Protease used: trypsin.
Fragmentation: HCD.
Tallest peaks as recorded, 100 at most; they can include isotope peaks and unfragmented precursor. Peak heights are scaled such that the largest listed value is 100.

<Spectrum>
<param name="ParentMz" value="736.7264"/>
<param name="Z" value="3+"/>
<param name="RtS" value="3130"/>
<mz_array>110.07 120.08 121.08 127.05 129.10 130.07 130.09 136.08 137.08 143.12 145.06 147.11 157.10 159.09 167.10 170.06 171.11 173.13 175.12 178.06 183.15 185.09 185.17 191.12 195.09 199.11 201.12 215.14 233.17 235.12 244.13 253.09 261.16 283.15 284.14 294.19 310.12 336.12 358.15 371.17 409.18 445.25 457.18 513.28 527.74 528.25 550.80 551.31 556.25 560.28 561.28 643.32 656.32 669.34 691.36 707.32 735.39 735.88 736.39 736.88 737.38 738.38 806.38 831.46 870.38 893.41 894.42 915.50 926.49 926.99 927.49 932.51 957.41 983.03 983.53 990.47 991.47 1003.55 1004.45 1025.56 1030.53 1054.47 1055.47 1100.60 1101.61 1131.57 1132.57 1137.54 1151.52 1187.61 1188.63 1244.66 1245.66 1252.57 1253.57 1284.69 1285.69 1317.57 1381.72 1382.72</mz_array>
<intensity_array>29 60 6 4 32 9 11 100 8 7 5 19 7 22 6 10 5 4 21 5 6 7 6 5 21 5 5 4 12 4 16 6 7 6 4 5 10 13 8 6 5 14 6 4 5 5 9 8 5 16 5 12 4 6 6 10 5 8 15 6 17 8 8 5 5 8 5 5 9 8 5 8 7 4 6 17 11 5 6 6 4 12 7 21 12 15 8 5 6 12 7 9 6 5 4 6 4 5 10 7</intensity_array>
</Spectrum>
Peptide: SGVLGVTNVHLTDEEIQQLR
Probability correct: 0.99
Alternatives: none close
Formula: C94H158N28O33
Calculated mass: 2207.1546 Da
Precursor error: +1.2 ppm
Intensity explained: 18%
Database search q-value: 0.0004
Measured neutral mass: 2207.157 Da
Matched peaks: Imm-H 110.07 | b2-H2O 127.05 | b2 145.06 | y1 175.12 | b3 244.13 | y11(2+) 691.36 | y7 915.50 | y16(2+) 926.49 | y16(2+) isotope 926.99 | y16(2+) 2nd isotope 927.49 | y17(2+) 983.03 | y17(2+) isotope 983.53 | y8 1030.53 | y9 1131.57 | y9 isotope 1132.57 | y10 1244.66 | y10 isotope 1245.66 | y11 1381.72 | y11 isotope 1382.72
Looks chimeric with: GDYFLVGHDFPSYM(+15.99)DAQAR (3+, m/z 735.66): b3 336.12 | y4 445.25 | y5 560.28 | y6 707.32 | y7 870.38 | y8 957.41 | y9 1054.47 | b10 1151.52